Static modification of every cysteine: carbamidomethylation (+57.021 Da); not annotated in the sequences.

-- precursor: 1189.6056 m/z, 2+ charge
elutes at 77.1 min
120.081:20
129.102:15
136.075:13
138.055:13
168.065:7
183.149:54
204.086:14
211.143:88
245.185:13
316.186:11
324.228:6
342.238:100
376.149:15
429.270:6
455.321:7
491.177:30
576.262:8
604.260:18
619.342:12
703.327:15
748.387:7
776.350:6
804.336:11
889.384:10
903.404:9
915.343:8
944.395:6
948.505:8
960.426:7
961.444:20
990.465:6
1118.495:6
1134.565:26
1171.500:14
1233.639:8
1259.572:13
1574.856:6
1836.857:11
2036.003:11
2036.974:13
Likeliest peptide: AEPYDDIVGETVEKTEFIPLL, 90%
Modifications: none; Monoisotopic mass: 2377.1941 Da; Precursor error: +1.1 ppm; Share of listed intensity explained: 42%; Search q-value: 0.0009; Protein: Microtubule-associated protein 4 (Map4, P27546); Location: 31-51; Species: Mus musculus; Measured neutral mass: 2377.197 Da; Residues whose order the peaks leave open: A1-I7, E10-F17
Ion assignments:
| m/z | ion |
|---|---|
| 245.185 | y2 |
| 342.238 | y3 |
| 455.321 | y4 |
| 1574.856 | y14 |
| 804.336 | b7 |
| 903.404 | b8 |
| 960.426 | b9 |
| 2036.974 | b18 |
| 324.228 | y3-H2O |
| 376.149 | int PYD |
| 491.177 | int PYDD |
| 604.260 | int PYDDI |
| 703.327 | int PYDDIV |
| 120.081 | Imm-F |
| 136.075 | Imm-Y |

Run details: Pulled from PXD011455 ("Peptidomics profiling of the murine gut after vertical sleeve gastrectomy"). This one is from Mus musculus. Experimental condition: extract: 80% acetonitrile supernatant, HLB solid phase extraction, reduced and alkylated peptides. Data were acquired on peptides that had not been treated with a protease. Note that the instrument was Q Exactive.